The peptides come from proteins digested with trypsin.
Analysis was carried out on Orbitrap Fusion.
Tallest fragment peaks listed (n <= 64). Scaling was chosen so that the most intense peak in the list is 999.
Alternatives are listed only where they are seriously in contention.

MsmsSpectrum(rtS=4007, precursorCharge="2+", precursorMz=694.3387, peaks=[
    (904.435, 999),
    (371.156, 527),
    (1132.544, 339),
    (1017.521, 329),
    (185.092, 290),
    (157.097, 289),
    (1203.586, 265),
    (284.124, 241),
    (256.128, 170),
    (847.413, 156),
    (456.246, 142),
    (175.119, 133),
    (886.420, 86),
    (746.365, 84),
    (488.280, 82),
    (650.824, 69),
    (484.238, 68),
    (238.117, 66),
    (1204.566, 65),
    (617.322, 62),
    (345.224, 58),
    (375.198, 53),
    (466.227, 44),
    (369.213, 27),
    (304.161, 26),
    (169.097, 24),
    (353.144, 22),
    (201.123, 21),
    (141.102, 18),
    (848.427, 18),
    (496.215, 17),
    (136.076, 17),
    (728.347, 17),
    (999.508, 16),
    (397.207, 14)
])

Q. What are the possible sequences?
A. SPADIGTEELAER (0.99)

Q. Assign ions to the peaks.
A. 175.119 = y1 +R | 304.161 = y2 +E | 375.198 = y3 +A | 488.280 = y4 +L | 617.322 = y5 +E | 746.365 = y6 +E | 847.413 = y7 +T | 904.435 = y8 +G | 1017.521 = y9 +I | 1132.544 = y10 +D | 1203.586 = y11 +A | 650.824 = y12^2+ +P | 185.092 = b2 +SP | 256.128 = b3 +A | 371.156 = b4 +D | 484.238 = b5 +I | 886.420 = y8-H2O | 999.508 = y9-H2O | 238.117 = b3-H2O | 353.144 = b4-H2O | 466.227 = b5-H2O | 157.097 = a2 | 456.246 = a5 | 141.102 = PA-CO internal | 169.097 = PA internal | 284.124 = PAD internal | 397.207 = PADI internal

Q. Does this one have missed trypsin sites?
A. Zero.

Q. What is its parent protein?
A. Uncharacterized protein (CHLRE_03g206850v5, A8IX72), residues 156 to 168.